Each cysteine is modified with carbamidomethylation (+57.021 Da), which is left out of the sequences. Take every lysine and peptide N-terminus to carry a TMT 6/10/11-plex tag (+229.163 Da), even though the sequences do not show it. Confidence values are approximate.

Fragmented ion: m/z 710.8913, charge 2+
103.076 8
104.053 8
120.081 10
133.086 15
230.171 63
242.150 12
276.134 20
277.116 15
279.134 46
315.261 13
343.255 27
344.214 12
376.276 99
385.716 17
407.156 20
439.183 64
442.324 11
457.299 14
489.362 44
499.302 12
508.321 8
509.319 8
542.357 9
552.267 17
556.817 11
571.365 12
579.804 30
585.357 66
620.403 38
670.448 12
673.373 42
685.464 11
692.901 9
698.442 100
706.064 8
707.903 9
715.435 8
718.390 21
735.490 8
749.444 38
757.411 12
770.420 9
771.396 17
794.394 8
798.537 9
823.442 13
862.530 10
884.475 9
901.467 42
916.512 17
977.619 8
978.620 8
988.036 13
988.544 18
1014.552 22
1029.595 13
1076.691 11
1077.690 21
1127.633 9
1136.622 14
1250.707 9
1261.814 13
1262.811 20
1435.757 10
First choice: LNTDPMLLQF - 0.99
Molecular formula: C62[13C]4H106N13[15N]O18S
Error: +3.2 ppm
Bonds covered: 7 of 9
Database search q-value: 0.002
Order not fixed by the main ion series: T3-D4, Q9-F10
What each peak is:
343.255,b1
457.299,b2
673.373,b4
770.420,b5
901.467,b6
1014.552,b7
1127.633,b8
276.134,y2-H2O
277.116,y2-NH3
315.261,a1
104.053,immonium M
120.081,immonium F
230.171,tag ion

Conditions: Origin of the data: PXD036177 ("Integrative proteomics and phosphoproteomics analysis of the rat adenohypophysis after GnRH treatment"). Sample species: Rattus norvegicus. Sample conditions: material: adenohypophysis; multiplexed conditions: negative control and GnRH (gonadorelin) treated. Protease: trypsin. The instrument in this experiment was Q Exactive HF; ions were fragmented by HCD.